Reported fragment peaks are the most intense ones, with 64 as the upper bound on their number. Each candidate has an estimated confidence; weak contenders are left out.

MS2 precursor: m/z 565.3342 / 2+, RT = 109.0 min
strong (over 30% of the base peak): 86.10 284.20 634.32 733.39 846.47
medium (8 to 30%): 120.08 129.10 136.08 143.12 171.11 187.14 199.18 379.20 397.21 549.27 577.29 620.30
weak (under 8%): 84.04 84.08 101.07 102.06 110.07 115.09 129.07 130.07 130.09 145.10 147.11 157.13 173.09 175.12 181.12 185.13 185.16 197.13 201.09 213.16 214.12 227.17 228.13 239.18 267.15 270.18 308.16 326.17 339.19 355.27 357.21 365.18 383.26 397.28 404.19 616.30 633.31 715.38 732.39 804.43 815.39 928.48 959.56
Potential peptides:
* GIIIVDSTRR (confidence 0.75)
Peaks accounted for: [(175.12, "y1"), (634.32, "y5"), (733.39, "y6"), (846.47, "y7"), (959.56, "y8"), (171.11, "b2"), (284.20, "b3"), (397.28, "b4"), (715.38, "y6-H2O"), (143.12, "a2"), (185.16, "internal IV-CO"), (199.18, "internal II-CO"), (213.16, "internal IV"), (227.17, "internal II"), (86.10, "imm(L/I)")]

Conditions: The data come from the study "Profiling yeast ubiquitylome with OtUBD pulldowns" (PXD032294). The biological source of the sample is Saccharomyces cerevisiae. The sample: material: whole cell lysate, affinity pulldown eluate; medium: YPD; time: mid-exponential phase. The digesting enzyme was trypsin. The experiment used Q Exactive as its mass spectrometer.